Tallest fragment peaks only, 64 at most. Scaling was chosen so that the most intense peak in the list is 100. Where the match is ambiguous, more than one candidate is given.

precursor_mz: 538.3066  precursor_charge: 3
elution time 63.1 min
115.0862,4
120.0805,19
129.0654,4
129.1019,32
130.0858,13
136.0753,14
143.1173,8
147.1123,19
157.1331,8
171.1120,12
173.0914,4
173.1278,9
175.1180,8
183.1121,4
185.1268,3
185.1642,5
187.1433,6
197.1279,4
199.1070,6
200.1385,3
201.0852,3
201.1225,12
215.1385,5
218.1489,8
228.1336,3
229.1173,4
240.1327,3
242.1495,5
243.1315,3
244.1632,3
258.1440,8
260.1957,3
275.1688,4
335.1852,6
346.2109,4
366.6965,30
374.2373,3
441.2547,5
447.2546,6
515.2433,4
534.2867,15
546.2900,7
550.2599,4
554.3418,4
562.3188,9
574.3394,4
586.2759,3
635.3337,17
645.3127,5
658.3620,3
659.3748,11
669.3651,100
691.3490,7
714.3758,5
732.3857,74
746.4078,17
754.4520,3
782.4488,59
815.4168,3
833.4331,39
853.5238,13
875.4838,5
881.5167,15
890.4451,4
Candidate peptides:
* ARAAAIN(deam)LVPTSTGAAK	leaning
* ARAAALN(deam)IVPTSTGAAK	doubtful
Observed mass: 1611.898 Da
Fragment ions (first sequence): 669.37 is b7, 732.39 is y8, 782.45 is b8, 129.10 is y1-H2O, 366.70 is y8++, 147.11 is y1, 635.33 is y7, 534.29 is y6, 881.52 is b9, 130.09 is y1-NH3, 853.52 is a9, 201.12 is y2-NH3, 171.11 is int. PT-CO, 157.13 is int. AI-CO, 218.15 is y2, 199.11 is int. PT, 335.19 is b7++, 447.25 is y5, 714.38 is y8-H2O, 441.25 is b5, 346.21 is y4, 515.24 is int. PTSTGA, 554.34 is b6, 129.07 is int. GA, 229.12 is int. IN(deam), 197.13 is int. VP, 200.14 is y2-H2O, 754.45 is a8, 185.13 is int. AI

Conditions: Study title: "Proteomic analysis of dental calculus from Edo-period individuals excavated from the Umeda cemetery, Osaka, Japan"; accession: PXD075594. Palaeoproteomic analysis of dental calculus from premodern commoners buried in an urban cemetery, used to identify dietary proteins and assess the accessibility of food items. Calculus from each individual was extracted separately, and EDTA and pellet fractions were analysed by LC-MS/MS alongside bone collagen stable isotope analysis. Conditions of this sample: organism: Homo sapiens; material: dental calculus (archaeological). enzyme=trypsin. Instrument: Q Exactive Plus, HCD.